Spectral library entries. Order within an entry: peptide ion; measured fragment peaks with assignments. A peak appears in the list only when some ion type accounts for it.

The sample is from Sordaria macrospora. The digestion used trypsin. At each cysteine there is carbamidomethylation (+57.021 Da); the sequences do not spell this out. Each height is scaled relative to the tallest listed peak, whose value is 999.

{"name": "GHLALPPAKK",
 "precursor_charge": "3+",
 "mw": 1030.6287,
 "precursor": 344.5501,
 "ms2": [[443.298,999,"y4"],[379.209,857,"b4"],[492.293,803,"b5"],[129.102,569,"y1-H2O"],[308.171,502,"b3"],[86.097,499,"L/I immonium"],[540.349,413,"y5"],[195.088,334,"b2"],[464.297,221,"a5"],[275.207,202,"y2"],[297.191,189,"internal PAK"],[200.139,180,"internal AK"],[84.081,174,"K-NH3 immonium"],[346.246,134,"y3"],[147.113,113,"y1"],[110.072,109,"H immonium"],[167.093,88,"a2"],[394.243,76,"internal PPAK"],[169.097,75,"internal PA"],[425.285,69,"y4-H2O"],[351.214,56,"a4"],[141.102,49,"internal PA-CO"],[257.198,37,"y2-H2O"],[185.128,32,"internal LA"],[130.086,30,"y1-NH3"],[426.271,28,"y4-NH3"],[474.280,27,"b5-H2O"],[157.134,26,"internal LA-CO"]]}
Posterior probability: 99%